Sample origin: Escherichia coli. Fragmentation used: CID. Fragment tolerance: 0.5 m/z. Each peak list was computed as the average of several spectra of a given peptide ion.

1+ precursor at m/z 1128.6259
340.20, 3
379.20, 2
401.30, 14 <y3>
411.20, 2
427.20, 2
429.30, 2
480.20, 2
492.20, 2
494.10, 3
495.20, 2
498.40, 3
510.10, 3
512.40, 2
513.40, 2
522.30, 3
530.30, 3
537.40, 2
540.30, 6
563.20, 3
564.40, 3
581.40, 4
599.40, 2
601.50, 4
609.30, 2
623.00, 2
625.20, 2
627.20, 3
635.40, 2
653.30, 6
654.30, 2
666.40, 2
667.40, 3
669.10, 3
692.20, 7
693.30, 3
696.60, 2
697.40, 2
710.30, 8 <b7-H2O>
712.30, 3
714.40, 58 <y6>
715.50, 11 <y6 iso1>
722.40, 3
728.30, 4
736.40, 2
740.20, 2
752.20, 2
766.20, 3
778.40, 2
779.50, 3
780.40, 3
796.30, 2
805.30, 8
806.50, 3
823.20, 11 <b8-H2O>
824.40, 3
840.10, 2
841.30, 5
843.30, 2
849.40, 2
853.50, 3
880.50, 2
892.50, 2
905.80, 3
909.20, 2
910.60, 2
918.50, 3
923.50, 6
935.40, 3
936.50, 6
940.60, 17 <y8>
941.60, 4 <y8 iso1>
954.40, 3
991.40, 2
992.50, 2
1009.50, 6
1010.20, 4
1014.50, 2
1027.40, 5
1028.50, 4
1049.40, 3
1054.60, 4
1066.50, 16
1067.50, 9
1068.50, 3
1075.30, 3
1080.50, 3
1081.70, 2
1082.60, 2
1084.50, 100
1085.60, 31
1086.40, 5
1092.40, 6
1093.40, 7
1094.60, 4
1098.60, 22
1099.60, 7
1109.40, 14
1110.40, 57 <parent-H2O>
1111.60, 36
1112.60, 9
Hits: {"TSPELAELLR": "99%"}
Mods: none
Calculated monoisotopic mass: 1127.6186 Da
Source protein: Uncharacterized protein YjbR (yjbR, P0AF50)
Protein's organism: Escherichia coli
Order not shown by the fragments: T1-S2, P3-E4, L5-E7, L8-R10